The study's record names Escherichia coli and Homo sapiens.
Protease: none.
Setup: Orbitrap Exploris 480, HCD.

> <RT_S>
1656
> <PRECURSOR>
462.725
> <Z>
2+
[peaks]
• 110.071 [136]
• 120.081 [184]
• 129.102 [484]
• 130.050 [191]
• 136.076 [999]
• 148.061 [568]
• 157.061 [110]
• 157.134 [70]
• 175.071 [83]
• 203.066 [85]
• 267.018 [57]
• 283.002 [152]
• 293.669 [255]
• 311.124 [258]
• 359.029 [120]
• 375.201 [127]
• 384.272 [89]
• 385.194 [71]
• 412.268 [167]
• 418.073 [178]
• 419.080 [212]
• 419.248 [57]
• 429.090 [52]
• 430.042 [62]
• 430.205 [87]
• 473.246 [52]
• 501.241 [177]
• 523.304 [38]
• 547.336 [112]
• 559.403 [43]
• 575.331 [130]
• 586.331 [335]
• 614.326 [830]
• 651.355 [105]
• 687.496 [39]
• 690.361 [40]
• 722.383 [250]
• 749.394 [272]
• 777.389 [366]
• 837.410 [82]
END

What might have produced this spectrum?
SDARALYE
Posterior probability: 99%
Other candidates: none in contention

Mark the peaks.
130.050: y(1)-H2O, 136.076: imm. Y, 148.061: y(1), 175.071: a(2), 203.066: b(2), 311.124: y(2), 412.268: int(ARAL), 430.205: b(4), 473.246: a(5), 501.241: b(5), 586.331: a(6), 614.326: b(6), 722.383: y(6), 749.394: a(7), 777.389: b(7), 837.410: y(7)

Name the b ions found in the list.
b2, b4, b5, b6 and b7.